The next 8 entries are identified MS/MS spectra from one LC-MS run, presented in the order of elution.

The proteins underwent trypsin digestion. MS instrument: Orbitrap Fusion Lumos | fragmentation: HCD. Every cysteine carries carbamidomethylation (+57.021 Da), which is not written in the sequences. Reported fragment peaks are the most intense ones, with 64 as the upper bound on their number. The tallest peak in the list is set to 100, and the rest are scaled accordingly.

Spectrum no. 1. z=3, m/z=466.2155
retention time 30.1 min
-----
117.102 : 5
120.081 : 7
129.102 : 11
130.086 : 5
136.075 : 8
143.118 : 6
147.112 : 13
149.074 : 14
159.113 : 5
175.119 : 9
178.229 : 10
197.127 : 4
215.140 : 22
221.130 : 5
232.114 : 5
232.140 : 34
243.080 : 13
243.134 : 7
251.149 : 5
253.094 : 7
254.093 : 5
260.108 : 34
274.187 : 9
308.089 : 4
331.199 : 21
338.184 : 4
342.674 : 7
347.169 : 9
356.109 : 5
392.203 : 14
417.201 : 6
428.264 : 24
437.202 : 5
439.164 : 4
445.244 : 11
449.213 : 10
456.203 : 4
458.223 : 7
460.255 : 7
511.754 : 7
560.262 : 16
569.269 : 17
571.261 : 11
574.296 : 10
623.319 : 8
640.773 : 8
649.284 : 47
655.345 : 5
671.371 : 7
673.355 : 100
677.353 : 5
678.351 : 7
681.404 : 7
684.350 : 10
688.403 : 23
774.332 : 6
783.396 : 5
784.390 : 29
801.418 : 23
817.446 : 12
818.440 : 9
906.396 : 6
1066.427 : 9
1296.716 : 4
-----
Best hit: VCN[Deamidated]RNEYLDGR
Chance of being right: 0.85
Not ruled out: VCNRN[Deamidated]EYLDGR (confidence 0.15)
Calculated mass: 1395.6201 Da | Measured neutral mass: 1395.625 Da
Fragment annotation, assuming the first: 175.119: y1 | 232.140: y2 | 347.169: y3 | 460.255: y4 | 623.319: y5 | 511.754: y8++ | 569.269: y9++ | 649.284: y10++ | 260.108: b2 | 774.332: b6 | 560.262: y9-H2O++ | 640.773: y10-NH3++ | 232.114: a2 | 136.075: imm(Y)

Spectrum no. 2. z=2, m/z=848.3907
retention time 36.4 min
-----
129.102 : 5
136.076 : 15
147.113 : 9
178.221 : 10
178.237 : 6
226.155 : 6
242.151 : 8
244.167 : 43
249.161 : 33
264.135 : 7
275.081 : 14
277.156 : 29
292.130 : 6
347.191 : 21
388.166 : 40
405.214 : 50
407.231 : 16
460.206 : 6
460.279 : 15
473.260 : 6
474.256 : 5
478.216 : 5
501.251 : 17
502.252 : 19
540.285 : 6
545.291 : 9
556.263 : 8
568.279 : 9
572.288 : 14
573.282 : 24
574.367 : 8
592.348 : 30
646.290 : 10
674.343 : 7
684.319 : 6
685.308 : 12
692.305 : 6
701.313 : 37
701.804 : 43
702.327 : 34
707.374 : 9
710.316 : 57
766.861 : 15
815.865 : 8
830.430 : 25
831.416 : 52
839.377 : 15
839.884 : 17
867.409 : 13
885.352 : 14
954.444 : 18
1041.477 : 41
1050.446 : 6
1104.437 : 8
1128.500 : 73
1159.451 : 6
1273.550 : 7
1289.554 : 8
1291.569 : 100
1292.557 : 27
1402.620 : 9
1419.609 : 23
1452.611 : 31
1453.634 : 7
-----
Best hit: YLQYSSSCN[Deamidated]GKYPK
Chance of being right: 0.99
Calculated mass: 1694.7610 Da | Measured neutral mass: 1694.767 Da
Fragment annotation: 147.113: y1 | 244.167: y2 | 407.231: y3 | 592.348: y5 | 707.374: y6 | 867.409: y7 | 954.444: y8 | 1041.477: y9 | 1128.500: y10 | 1291.569: y11 | 646.290: y11++ | 710.316: y12++ | 766.861: y13++ | 277.156: b2 | 405.214: b3 | 568.279: b4 | 1104.437: b9 | 1289.554: b11 | 1452.611: b12 | 129.102: y1-H2O | 226.155: y2-H2O | 1273.550: y11-H2O | 701.313: y12-H2O++ | 701.804: y12-NH3++ | 249.161: a2 | 540.285: a4 | 839.377: precursor-H2O++ | 839.884: precursor-NH3++ | 242.151: int. LQ | 264.135: int. QY-CO | 292.130: int. QY | 136.076: imm(Y)

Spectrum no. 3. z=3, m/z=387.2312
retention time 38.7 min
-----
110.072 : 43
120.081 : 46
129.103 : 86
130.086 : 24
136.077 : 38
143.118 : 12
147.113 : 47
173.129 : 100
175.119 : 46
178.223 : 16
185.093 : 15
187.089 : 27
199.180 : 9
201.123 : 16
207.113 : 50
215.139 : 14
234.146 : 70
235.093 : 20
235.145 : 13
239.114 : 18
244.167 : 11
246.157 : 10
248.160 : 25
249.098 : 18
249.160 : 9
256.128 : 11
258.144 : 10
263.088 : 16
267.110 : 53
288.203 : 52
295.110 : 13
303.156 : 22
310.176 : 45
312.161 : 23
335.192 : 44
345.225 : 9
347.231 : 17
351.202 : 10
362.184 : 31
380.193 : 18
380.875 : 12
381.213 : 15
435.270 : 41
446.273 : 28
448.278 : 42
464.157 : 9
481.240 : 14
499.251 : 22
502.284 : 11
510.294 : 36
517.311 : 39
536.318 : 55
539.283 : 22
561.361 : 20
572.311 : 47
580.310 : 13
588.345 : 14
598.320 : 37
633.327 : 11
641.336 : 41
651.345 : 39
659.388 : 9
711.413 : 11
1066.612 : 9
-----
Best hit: KPDGTVLLSTK via the M+1 peak
Chance of being right: 0.99
Calculated mass: 1157.6656 Da | Measured neutral mass: 1158.672 Da (M+1 peak)
Fragment annotation: 147.113: y1 | 248.160: y2 | 335.192: y3 | 448.278: y4 | 561.361: y5 | 499.251: b5 | 598.320: b6 | 711.413: b7 | 129.103: y1-H2O | 130.086: y1-NH3 | 380.193: b4-H2O | 481.240: b5-H2O | 580.310: b6-H2O

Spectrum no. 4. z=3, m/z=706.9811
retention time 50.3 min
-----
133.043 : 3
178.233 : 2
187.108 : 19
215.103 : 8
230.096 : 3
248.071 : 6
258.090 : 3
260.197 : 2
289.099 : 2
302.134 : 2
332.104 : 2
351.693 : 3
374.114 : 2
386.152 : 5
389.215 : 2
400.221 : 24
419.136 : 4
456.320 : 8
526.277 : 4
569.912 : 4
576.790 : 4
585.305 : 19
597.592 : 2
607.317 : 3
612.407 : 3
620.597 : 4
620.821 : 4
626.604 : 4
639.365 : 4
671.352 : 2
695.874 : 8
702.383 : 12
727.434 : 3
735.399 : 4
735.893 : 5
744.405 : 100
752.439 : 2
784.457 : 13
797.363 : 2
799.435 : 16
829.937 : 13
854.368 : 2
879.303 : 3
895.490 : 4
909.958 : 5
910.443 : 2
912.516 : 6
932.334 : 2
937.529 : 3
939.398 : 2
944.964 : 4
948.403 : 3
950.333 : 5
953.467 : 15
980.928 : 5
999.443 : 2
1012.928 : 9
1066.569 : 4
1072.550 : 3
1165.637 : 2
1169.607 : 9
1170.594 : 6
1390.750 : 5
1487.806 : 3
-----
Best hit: EVDSCQCAPCQGN[Deamidated]GVPVLK
Chance of being right: 0.99
Calculated mass: 2117.9180 Da | Measured neutral mass: 2117.921 Da
Fragment annotation: 260.197: y2 | 456.320: y4 | 612.407: y6 | 727.434: y7 | 784.457: y8 | 912.516: y9 | 1072.550: y10 | 1169.607: y11 | 585.305: y11++ | 620.821: y12++ | 879.303: b7 | 950.333: b8 | 895.490: y9-NH3 | 576.790: y11-NH3++ | 932.334: b8-H2O | 133.043: imm(C(cam))

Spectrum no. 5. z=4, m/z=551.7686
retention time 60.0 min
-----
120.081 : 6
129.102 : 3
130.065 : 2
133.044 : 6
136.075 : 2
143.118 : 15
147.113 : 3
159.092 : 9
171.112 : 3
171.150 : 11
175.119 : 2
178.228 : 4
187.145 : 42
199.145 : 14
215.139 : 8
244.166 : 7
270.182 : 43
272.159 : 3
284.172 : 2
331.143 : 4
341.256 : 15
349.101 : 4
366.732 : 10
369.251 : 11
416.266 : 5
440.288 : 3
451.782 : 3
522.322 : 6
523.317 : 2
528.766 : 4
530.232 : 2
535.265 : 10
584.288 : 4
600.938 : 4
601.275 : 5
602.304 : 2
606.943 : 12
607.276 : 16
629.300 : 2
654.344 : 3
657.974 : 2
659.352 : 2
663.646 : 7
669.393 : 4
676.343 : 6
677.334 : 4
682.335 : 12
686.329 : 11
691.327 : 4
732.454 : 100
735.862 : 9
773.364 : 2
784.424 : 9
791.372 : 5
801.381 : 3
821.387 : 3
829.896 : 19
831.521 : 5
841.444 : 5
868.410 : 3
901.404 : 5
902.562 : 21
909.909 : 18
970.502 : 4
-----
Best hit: TLGLCGMVWEHKDGTAYHK via the M+1 peak
Chance of being right: 0.99
Calculated mass: 2202.0350 Da | Measured neutral mass: 2203.045 Da (M+1 peak)
Fragment annotation: 147.113: y1 | 284.172: y2 | 676.343: y6 | 791.372: y7 | 528.766: y9++ | 686.329: y11++ | 735.862: y12++ | 801.381: y13++ | 829.896: y14++ | 909.909: y15++ | 606.943: y15+++ | 663.646: y17+++ | 215.139: b2 | 272.159: b3 | 602.304: b6 | 129.102: y1-H2O | 773.364: y7-H2O | 821.387: y14-NH3++ | 901.404: y15-NH3++ | 584.288: b6-H2O | 187.145: a2 | 244.166: a3 | 331.143: int. GLC | 349.101: int. CGM | 133.044: imm(C(cam)) | 136.075: imm(Y) | 159.092: imm(W) | 607.276: y15+++ M+1

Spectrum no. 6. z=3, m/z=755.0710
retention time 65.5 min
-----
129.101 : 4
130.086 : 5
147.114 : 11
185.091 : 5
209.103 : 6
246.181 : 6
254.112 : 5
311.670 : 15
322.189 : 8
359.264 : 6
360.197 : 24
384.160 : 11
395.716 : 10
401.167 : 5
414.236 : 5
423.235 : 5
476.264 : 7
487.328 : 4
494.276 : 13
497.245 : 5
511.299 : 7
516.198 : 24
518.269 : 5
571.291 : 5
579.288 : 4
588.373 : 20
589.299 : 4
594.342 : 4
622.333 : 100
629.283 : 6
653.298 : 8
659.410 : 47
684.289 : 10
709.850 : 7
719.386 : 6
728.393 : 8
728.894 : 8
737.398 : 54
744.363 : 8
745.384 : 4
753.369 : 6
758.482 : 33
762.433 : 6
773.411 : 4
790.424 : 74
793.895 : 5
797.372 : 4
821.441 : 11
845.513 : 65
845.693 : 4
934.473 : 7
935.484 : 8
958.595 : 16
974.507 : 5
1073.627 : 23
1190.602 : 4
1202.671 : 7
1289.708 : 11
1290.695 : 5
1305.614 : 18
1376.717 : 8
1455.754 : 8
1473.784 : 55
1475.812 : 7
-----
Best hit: AHLTAQPAPSSEDLSVATQIVK
Chance of being right: 0.99
Calculated mass: 2262.1856 Da | Measured neutral mass: 2262.191 Da
Fragment annotation: 147.114: y1 | 246.181: y2 | 359.264: y3 | 487.328: y4 | 588.373: y5 | 659.410: y6 | 758.482: y7 | 845.513: y8 | 958.595: y9 | 1073.627: y10 | 1202.671: y11 | 1289.708: y12 | 1376.717: y13 | 1473.784: y14 | 737.398: y14++ | 821.441: y16++ | 209.103: b2 | 322.189: b3 | 423.235: b4 | 494.276: b5 | 622.333: b6 | 311.670: b6++ | 719.386: b7 | 360.197: b7++ | 790.424: b8 | 395.716: b8++ | 974.507: b10 | 1305.614: b13 | 709.850: b14++ | 753.369: b15++ | 129.101: y1-H2O | 130.086: y1-NH3 | 728.393: y14-H2O++ | 476.264: b5-H2O | 744.363: b15-H2O++ | 793.895: b16-H2O++ | 594.342: a6 | 762.433: a8 | 185.091: int. PS | 401.167: int. PSSE | 414.236: int. LTAQ | 516.198: int. PSSED | 629.283: int. PSSEDL | 728.894: y14-H2O++ M+1

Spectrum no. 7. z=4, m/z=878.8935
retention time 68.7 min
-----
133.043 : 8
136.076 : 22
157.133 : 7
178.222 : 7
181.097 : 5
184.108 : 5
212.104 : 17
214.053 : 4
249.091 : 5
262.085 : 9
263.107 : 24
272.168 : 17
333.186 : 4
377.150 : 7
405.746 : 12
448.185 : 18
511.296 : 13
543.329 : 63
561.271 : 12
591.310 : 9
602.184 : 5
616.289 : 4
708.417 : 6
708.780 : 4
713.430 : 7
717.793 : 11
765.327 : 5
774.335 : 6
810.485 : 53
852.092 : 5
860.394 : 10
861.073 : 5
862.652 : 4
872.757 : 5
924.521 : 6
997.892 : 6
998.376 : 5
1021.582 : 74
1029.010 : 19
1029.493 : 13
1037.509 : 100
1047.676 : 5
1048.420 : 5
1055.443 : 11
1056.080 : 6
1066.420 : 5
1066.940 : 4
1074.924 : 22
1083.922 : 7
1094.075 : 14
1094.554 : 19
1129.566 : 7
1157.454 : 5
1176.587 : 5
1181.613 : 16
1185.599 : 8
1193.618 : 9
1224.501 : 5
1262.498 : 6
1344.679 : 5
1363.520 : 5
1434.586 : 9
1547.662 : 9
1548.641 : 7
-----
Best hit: TCQGN[Deamidated]GRWDGETAICDDGATYCPNPGIPLGTR via the M+2 peak
Chance of being right: 0.85
Calculated mass: 3509.5035 Da | Measured neutral mass: 3511.545 Da (M+2 peak)
Fragment annotation: 333.186: y3 | 543.329: y5 | 272.168: y5++ | 713.430: y7 | 810.485: y8 | 405.746: y8++ | 924.521: y9 | 1021.582: y10 | 511.296: y10++ | 1181.613: y11 | 591.310: y11++ | 1344.679: y12 | 262.085: b2 | 1262.498: b11 | 1363.520: b12 | 1434.586: b13 | 717.793: b13++ | 1547.662: b14 | 774.335: b14++ | 997.892: b18++ | 1083.922: b20++ | 602.184: b6-NH3 | 708.780: b13-H2O++ | 765.327: b14-H2O++ | 1074.924: b20-H2O++ | 184.108: int. PN-CO | 212.104: int. PN | 133.043: imm(C(cam)) | 136.076: imm(Y)

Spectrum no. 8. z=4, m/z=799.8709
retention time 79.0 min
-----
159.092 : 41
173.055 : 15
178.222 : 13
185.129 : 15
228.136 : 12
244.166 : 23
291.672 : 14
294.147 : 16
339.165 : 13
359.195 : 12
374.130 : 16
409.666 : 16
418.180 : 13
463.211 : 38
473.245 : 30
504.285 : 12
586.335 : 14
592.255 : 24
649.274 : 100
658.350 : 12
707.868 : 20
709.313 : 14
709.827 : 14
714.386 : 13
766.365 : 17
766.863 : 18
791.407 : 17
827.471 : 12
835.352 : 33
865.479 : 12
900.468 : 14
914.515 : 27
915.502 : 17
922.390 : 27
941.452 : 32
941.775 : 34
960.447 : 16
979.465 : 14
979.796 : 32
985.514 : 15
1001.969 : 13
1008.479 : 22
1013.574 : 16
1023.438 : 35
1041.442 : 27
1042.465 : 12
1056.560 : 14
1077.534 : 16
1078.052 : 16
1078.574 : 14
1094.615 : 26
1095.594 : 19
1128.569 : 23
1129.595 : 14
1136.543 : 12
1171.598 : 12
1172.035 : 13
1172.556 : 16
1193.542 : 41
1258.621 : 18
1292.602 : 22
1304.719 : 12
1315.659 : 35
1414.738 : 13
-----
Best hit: GDSGGPLVCQHEETWHLVGITSWGEGCAR via the M+1 peak
Chance of being right: 0.90
Calculated mass: 3194.4298 Da | Measured neutral mass: 3195.454 Da (M+1 peak)
Fragment annotation: 463.211: y4 | 592.255: y5 | 649.274: y6 | 835.352: y7 | 418.180: y7++ | 922.390: y8 | 1023.438: y9 | 1136.543: y10 | 1193.542: y11 | 1292.602: y12 | 941.452: y24+++ | 960.447: y25+++ | 979.465: y26+++ | 1008.479: y27+++ | 173.055: b2 | 374.130: b5 | 1001.969: b18++ | 409.666: y7-NH3++ | 1172.035: b22-H2O++ | 1172.556: b22-NH3++ | 359.195: int. GITS | 159.092: imm(W) | 979.796: y26+++ M+1